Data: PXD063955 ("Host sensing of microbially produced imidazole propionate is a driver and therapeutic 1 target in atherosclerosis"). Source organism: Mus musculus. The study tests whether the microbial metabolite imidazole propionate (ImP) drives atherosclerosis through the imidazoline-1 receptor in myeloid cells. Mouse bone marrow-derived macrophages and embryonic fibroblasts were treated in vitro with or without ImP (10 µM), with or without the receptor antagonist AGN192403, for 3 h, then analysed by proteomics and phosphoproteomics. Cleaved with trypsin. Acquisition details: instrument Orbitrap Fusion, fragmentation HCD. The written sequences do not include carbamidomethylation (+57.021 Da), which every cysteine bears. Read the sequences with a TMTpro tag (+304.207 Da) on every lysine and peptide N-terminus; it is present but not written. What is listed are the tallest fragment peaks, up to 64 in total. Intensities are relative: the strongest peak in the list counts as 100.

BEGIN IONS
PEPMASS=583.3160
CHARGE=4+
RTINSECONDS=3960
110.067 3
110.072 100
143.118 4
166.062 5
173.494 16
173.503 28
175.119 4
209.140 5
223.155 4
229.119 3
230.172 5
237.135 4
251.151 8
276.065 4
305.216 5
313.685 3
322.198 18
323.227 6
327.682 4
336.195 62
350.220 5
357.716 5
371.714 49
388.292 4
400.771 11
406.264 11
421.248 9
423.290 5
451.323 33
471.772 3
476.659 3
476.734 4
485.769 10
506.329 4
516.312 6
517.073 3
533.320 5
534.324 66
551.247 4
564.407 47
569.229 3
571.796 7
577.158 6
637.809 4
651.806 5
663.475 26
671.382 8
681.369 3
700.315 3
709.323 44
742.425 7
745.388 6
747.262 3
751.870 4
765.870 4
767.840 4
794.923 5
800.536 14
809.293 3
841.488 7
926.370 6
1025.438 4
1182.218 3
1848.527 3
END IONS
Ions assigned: 451.323 -> y1 +K, 564.407 -> y2 +L, 663.475 -> y3 +V, 800.536 -> y4 +H, 400.771 -> y4^2, 745.388 -> y10^2, 794.923 -> y11^2 +V, 406.264 -> b1 +T, 534.324 -> b2 +Q, 671.382 -> b3 +H, 336.195 -> b3^2, 742.425 -> b4 +A, 371.714 -> b4^2, 841.488 -> b5 +V, 421.248 -> b5^2, 485.769 -> b6^2 +E, 571.796 -> b8^2 +GD, 651.806 -> b9^2 +C, 709.323 -> b10^2 +D, 765.870 -> b11^2 +I, 516.312 -> b2-H2O, 327.682 -> b3-NH3^2, 700.315 -> b10-H2O^2, 506.329 -> a2, 209.140 -> int(HV-CO), 223.155 -> int(IH-CO), 229.119 -> int(VE), 237.135 -> int(HV), 251.151 -> int(IH), 276.065 -> int(DC), 350.220 -> int(IHV), 110.072 -> Imm-H, 305.216 -> tag ion
Possible sequences:
- TQHAVEGDCDIHVLK - secure, 99%
Elemental formula: C88[13C]14H166N24[15N]4O31S | Monoisotopic mass: 2329.2346 Da | Precursor mass error: +0.1 ppm | Matched intensity: 77% | Species: Bos taurus | Neutral mass: 2329.235 Da | Peptide ends: one end was not made by the enzyme | Residues the ladder does not order: G7-D8